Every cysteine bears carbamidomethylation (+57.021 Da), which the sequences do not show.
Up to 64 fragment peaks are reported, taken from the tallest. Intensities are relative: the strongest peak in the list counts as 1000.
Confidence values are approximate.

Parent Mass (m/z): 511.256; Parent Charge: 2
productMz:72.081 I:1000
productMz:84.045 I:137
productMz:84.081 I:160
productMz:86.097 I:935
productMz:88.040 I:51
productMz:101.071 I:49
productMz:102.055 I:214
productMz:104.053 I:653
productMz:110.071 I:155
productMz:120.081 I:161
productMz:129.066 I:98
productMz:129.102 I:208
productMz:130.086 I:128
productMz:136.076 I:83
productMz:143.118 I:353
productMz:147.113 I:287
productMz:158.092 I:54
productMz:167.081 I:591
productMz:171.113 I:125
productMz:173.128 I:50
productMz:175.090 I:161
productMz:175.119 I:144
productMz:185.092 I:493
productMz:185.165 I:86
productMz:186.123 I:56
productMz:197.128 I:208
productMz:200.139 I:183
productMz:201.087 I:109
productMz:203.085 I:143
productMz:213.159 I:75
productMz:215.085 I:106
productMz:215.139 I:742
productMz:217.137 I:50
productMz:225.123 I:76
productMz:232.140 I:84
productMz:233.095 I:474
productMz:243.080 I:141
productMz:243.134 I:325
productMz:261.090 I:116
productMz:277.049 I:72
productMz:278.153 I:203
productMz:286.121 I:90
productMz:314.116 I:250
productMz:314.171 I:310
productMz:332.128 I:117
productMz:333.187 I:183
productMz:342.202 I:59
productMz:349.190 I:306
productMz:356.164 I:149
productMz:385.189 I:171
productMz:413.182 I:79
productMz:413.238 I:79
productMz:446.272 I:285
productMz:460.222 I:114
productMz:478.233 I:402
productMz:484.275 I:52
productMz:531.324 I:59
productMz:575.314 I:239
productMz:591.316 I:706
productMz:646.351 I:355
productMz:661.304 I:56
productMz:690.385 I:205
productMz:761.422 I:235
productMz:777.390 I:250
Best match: EMAVIEAMK (confidence 99%)
PTMs: none
Monoisotopic mass: 1020.4984 Da
Matched intensity: 60%
Bonds covered: 7 of 8
Residues the ladder does not order: E1-M2
Peak assignments:
productMz:72.081 I:1000 assignment:immonium V
productMz:84.045 I:137 assignment:immonium E-H2O
productMz:84.081 I:160 assignment:immonium K-NH3
productMz:86.097 I:935 assignment:immonium L/I
productMz:88.040 I:51 assignment:unassigned
productMz:101.071 I:49 assignment:unassigned
productMz:102.055 I:214 assignment:a1
productMz:104.053 I:653 assignment:immonium M
productMz:110.071 I:155 assignment:unassigned
productMz:120.081 I:161 assignment:unassigned
productMz:129.066 I:98 assignment:unassigned
productMz:129.102 I:208 assignment:y1-H2O
productMz:130.086 I:128 assignment:y1-NH3
productMz:136.076 I:83 assignment:unassigned
productMz:143.118 I:353 assignment:int AV-CO
productMz:147.113 I:287 assignment:y1
productMz:158.092 I:54 assignment:unassigned
productMz:167.081 I:591 assignment:unassigned
productMz:171.113 I:125 assignment:int AV
productMz:173.128 I:50 assignment:unassigned
productMz:175.090 I:161 assignment:int MA-CO
productMz:175.119 I:144 assignment:unassigned
productMz:185.092 I:493 assignment:unassigned
productMz:185.165 I:86 assignment:int VI-CO
productMz:186.123 I:56 assignment:unassigned
productMz:197.128 I:208 assignment:unassigned
productMz:200.139 I:183 assignment:unassigned
productMz:201.087 I:109 assignment:int EA
productMz:203.085 I:143 assignment:int MA
productMz:213.159 I:75 assignment:int VI
productMz:215.085 I:106 assignment:unassigned
productMz:215.139 I:742 assignment:unassigned
productMz:217.137 I:50 assignment:unassigned
productMz:225.123 I:76 assignment:unassigned
productMz:232.140 I:84 assignment:unassigned
productMz:233.095 I:474 assignment:a2
productMz:243.080 I:141 assignment:b2-H2O
productMz:243.134 I:325 assignment:unassigned
productMz:261.090 I:116 assignment:b2
productMz:277.049 I:72 assignment:unassigned
productMz:278.153 I:203 assignment:y2
productMz:286.121 I:90 assignment:unassigned
productMz:314.116 I:250 assignment:b3-H2O
productMz:314.171 I:310 assignment:int IEA
productMz:332.128 I:117 assignment:b3
productMz:333.187 I:183 assignment:unassigned
productMz:342.202 I:59 assignment:int VIE
productMz:349.190 I:306 assignment:y3
productMz:356.164 I:149 assignment:unassigned
productMz:385.189 I:171 assignment:unassigned
productMz:413.182 I:79 assignment:b4-H2O
productMz:413.238 I:79 assignment:int AVIE
productMz:446.272 I:285 assignment:unassigned
productMz:460.222 I:114 assignment:y4-H2O
productMz:478.233 I:402 assignment:y4
productMz:484.275 I:52 assignment:unassigned
productMz:531.324 I:59 assignment:unassigned
productMz:575.314 I:239 assignment:unassigned
productMz:591.316 I:706 assignment:y5
productMz:646.351 I:355 assignment:unassigned
productMz:661.304 I:56 assignment:unassigned
productMz:690.385 I:205 assignment:y6
productMz:761.422 I:235 assignment:y7
productMz:777.390 I:250 assignment:unassigned
Likely also present: EIMAELTGR/2 at m/z 510.26, with 175.119 = y1, 232.140 = y2, 243.134 = b2, 333.187 = y3, 446.272 = y4, 575.314 = y5, 646.351 = y6, 777.390 = y7

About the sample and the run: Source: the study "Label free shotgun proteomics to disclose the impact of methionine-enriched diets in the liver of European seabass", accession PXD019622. The sample comes from Dicentrarchus labrax. Protease used: trypsin. Spectrometer: Q Exactive.